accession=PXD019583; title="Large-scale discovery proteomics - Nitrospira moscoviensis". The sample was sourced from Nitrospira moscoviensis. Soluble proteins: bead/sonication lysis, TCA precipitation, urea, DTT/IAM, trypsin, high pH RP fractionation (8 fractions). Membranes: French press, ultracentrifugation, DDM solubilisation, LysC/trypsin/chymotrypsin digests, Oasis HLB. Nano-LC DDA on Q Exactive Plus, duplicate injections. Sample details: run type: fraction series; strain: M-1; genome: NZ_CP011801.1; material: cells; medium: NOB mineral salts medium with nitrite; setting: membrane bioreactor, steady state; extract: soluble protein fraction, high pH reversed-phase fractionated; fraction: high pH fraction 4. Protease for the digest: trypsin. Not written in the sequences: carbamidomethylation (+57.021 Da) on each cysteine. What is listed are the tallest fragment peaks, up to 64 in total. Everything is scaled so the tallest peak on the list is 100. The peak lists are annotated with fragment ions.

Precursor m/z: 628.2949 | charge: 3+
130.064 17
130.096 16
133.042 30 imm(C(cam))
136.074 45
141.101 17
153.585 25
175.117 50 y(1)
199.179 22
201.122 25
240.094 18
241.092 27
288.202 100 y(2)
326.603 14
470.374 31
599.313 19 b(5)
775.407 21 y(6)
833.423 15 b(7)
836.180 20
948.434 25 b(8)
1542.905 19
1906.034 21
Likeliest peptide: ALREESFDCCVLDLR (prob. 90%)
PTMs: only the fixed ones
Elemental formula: C78H127N23O27S2
Error: -4.5 ppm
Cleavages seen: 6 of 14
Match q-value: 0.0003
Source protein: histidine kinase (NITMOv2_2703, A0A0K2GE31)
Position in protein: 1871-1885
Residues the ladder does not order: A1-E5, S6-F7, C10-D13